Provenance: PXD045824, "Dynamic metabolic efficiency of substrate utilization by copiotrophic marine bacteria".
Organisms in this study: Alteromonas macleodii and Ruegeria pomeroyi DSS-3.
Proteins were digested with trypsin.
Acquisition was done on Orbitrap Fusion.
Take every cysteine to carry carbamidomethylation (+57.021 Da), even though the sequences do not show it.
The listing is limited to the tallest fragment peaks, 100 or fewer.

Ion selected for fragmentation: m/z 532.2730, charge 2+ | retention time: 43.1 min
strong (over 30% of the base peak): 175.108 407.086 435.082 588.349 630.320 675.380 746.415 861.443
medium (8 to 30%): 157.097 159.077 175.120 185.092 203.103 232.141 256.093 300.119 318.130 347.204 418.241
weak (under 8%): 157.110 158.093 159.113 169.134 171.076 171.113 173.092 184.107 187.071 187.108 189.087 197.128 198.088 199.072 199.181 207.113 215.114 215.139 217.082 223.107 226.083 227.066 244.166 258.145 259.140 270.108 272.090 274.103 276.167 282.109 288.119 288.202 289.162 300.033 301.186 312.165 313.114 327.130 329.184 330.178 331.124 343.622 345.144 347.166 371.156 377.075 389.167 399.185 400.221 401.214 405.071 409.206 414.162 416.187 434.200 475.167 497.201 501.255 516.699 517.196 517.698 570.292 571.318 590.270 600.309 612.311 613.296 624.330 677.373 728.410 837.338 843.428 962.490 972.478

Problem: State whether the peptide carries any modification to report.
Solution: Modifications to report: none.

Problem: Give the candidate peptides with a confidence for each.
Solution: TTDASGLAATR
Posterior probability: 99%

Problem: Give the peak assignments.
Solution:
175.120,y1
276.167,y2
347.204,y3
418.241,y4
588.349,y6
675.380,y7
746.415,y8
861.443,y9
962.490,y10
203.103,b2
318.130,b3
389.167,b4
157.110,y1-H2O
158.093,y1-NH3
259.140,y2-NH3
330.178,y3-NH3
401.214,y4-NH3
571.318,y6-NH3
329.184,y7-H2O 2+
728.410,y8-H2O
843.428,y9-H2O
185.092,b2-H2O
300.119,b3-H2O
371.156,b4-H2O
175.108,a2
159.077,internal-AS
171.113,internal-GL
173.092,internal-AT
187.071,internal-DA
189.087,internal-TD-CO
199.072,internal-TD-H2O
217.082,internal-TD
256.093,internal-DAS-H2O
258.145,internal-SGL
270.108,internal-TDA-H2O
274.103,internal-DAS
288.119,internal-TDA
331.124,internal-DASG